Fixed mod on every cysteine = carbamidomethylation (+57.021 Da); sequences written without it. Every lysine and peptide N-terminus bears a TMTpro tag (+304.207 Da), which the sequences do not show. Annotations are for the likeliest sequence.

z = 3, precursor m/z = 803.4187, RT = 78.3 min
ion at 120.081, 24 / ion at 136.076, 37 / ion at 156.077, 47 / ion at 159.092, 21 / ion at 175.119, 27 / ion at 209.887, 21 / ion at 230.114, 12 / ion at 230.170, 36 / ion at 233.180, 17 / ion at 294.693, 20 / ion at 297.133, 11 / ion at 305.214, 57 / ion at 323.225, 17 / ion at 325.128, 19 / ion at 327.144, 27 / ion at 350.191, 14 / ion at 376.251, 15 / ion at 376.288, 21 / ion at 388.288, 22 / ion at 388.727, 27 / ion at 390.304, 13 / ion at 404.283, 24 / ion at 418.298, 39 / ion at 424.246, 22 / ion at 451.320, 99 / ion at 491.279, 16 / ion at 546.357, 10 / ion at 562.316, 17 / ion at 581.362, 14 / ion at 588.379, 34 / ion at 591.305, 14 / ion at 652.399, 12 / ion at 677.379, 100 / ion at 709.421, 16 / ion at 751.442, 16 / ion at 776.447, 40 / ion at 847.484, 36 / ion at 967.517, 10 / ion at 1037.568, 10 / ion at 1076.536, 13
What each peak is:
b4+ 677.379
y1+ 451.320
tag ion 305.214
b5+ 776.447
b1+ 418.298
Y immonium 136.076
b6+ 847.484
y2+ 588.379
y2++ 294.693
y3+ 751.442
a1+ 390.304
b8-H2O+ 1076.536
y5+ 967.517
First choice: LGSDVACSLAYTDYHK 0.99
Modifications: only the fixed ones; Elemental formula: C94[13C]14H168N22[15N]4O33S; Theoretical neutral mass: 2407.2339 Da; Explained intensity: 49%; Backbone bonds with an ion: 8 of 15; Measured neutral mass: 2407.234 Da; Residues the ladder does not order: G2-D4, C7-Y11, T12-D13

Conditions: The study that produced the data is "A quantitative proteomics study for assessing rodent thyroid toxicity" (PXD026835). The sample comes from Rattus norvegicus. Recorded for this sample: strain: Wistar (RjHan:WI), male; material: liver; fraction: 2. Proteolytic enzyme: trypsin. Instrument: Q Exactive HF, HCD.